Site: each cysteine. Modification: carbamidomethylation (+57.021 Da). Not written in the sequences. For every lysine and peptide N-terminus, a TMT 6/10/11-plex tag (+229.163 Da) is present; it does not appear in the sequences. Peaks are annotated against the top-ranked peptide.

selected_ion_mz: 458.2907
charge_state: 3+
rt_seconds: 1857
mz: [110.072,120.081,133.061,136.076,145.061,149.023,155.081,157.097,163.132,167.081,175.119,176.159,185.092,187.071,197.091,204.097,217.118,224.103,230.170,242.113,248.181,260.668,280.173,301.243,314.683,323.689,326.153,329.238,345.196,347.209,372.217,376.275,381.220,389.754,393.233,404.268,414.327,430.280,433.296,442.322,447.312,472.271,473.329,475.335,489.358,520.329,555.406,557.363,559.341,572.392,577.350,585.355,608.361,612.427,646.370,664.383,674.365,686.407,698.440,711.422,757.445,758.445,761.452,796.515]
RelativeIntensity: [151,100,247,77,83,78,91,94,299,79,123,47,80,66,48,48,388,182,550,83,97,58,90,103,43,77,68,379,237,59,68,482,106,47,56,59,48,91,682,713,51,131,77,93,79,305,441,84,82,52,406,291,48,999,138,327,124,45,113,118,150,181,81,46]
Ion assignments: 376.275 = y1, 433.296 = y2, 520.329 = y3, 260.668 = y3^2, 577.350 = y4, 664.383 = y5, 381.220 = y6^2, 329.238 = b1, 442.322 = b2, 555.406 = b3, 612.427 = b4, 796.515 = b6, 559.341 = y4-18, 280.173 = y4-18^2, 646.370 = y5-18, 323.689 = y5-18^2, 372.217 = y6-18^2, 301.243 = a1, 414.327 = a2, 145.061 = internal-SG, 155.081 = internal-GP, 157.097 = internal-PS-28, 167.081 = internal-PS-18, 185.092 = internal-PS, 224.103 = internal-GPS-18, 242.113 = internal-GPS, 230.170 = whole tag
Proposed peptides: {"VIIGPSGSGK": 0.99}
Modifications: only the fixed ones | Chemical formula: C56[13C]8H111N13[15N]2O17 | Precursor mass error: +0.8 ppm | Matched intensity: 62% | Neutral mass: 1371.850 Da | Order taken from the database: none

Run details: The sample originates from Oceanidesulfovibrio marinus. Experimental condition: run type: fraction series; strain: CS1; material: cells. Proteins were subjected to digestion with trypsin. Instrument: Q Exactive Plus; fragmentation: HCD.